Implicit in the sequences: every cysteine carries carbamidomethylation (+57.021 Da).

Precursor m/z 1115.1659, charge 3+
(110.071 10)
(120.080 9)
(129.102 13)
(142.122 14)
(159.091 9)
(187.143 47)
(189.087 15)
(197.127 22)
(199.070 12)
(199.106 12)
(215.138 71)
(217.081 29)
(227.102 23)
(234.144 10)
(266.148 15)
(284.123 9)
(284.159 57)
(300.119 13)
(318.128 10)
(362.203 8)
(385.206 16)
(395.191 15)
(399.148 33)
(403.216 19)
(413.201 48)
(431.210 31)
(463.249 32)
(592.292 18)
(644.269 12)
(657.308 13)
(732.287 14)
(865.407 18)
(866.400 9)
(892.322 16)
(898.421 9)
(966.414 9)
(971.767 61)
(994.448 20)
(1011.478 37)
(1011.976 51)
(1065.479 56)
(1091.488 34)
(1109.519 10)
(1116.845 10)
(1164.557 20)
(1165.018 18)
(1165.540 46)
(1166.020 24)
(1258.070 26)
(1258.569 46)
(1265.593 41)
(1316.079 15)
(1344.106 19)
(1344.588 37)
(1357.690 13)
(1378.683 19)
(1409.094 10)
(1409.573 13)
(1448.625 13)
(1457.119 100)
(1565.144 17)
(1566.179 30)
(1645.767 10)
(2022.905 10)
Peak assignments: 234.144 [y2], 362.203 [y3], 463.249 [y4], 592.292 [y5], 865.407 [y7], 994.448 [y8], 1065.479 [y9], 1164.557 [y10], 1265.593 [y11], 1378.683 [y12], 898.421 [y15 2+], 1011.478 [y17 2+], 1091.488 [y18 2+], 1165.018 [y19 2+], 1258.070 [y20 2+], 1344.106 [y22 2+], 1457.119 [y24 2+], 215.138 [b2], 431.210 [b4], 657.308 [b6], 129.102 [y1-H2O], 1448.625 [y24-NH3 2+], 197.127 [b2-H2O], 284.159 [b3-H2O], 413.201 [b4-H2O], 187.143 [a2], 403.216 [a4], 189.087 [internal TS], 199.070 [internal SE-H2O], 199.106 [internal EP-CO], 217.081 [internal SE], 227.102 [internal EP], 284.123 [internal PEG], 300.119 [internal TSE-H2O], 318.128 [internal TSE], 399.148 [internal PEGD], 644.269 [internal PECEK], 120.080 [Imm-F], 159.091 [Imm-W], 1011.976 [y17 2+ M+1], 1258.569 [y20 2+ M+1]
Candidates, best first:
1. LTSEPEGDWFCPECEKITVAECIETQSK, high, 99%
Theoretical neutral mass: 3342.4730 Da
Precursor mass error: +0.8 ppm
Matched intensity: 72%
Cleavages seen: 18 of 27
From protein: MYND-type zinc finger-containing chromatin reader ZMYND8 (ZMYND8, Q9ULU4)
Protein positions: 117-144
Taxon: Homo sapiens
Measured neutral mass: 3342.476 Da

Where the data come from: The material is from Homo sapiens. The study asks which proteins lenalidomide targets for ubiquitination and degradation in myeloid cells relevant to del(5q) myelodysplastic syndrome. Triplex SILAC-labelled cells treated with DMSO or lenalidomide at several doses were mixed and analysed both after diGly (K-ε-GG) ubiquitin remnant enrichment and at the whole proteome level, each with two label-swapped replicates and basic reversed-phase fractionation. Recorded for this sample: extract: whole proteome; method: triplex SILAC (light/medium/heavy), basic reversed-phase fractionation, Q Exactive; silac mix: light lenalidomide 1 uM, medium lenalidomide 10 uM, heavy DMSO; fraction: 21. For digestion, trypsin was used. Note that fragmentation was by HCD.